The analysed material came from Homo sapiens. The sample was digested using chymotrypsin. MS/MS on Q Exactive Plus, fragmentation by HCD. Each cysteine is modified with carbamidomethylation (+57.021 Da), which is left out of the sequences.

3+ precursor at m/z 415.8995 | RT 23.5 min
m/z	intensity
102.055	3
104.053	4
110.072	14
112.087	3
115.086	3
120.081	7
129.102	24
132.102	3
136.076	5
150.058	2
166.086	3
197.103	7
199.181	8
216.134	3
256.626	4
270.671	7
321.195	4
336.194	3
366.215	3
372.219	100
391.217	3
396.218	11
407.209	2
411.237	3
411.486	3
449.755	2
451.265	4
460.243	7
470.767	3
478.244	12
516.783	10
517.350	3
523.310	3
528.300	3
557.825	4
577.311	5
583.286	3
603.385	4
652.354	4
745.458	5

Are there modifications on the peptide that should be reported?
No modification to report.

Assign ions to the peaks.
imm. E (102.055) | imm. M (104.053) | imm. R-NH3 (112.087) | y1 (150.058) | b2-NH3 (197.103) | b5^2 (270.671) | y3 (407.209) | b8-H2O^2 (411.237) | y8^2 (460.243) | b9^2 (470.767) | y4 (478.244) | y9^2 (516.783) | b5-NH3 (523.310) | y5 (577.311) | b6-NH3 (652.354)

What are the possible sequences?
* GRIGREVATRM (very strong, 99%)

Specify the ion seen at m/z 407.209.
You are looking at y3 at m/z 407.209, which corresponds to the last 3 residues (TRM), charge 1+.

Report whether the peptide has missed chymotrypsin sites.
The peptide contains none.

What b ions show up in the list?
b5 and b9.